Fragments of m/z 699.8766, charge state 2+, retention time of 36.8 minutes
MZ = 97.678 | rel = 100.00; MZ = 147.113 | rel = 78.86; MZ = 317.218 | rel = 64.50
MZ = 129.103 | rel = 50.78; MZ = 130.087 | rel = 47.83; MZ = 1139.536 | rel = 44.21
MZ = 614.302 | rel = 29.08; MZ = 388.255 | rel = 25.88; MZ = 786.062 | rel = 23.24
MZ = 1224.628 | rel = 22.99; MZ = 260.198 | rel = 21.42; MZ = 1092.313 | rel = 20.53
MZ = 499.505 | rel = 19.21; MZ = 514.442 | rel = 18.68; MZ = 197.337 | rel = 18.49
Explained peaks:
  129.103 y1-H2O
  130.087 y1-NH3
  147.113 y1
  260.198 y2
  317.218 y3
  388.255 y4
  614.302 b7
  1224.628 y15-H2O
Proposed sequence: RGSGGQAPSAAAAGLK (strong)
Mods: none | Theoretical neutral mass: 1397.7375 Da | Precursor mass error: +0.8 ppm | Precursor neutral mass: 1397.739 Da

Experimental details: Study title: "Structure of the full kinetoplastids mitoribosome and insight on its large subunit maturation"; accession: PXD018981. The study covers Leishmania tarentolae and Trypanosoma cruzi cruzi. Protein cleavage by trypsin. Note that the data were acquired on Q Exactive with HCD fragmentation.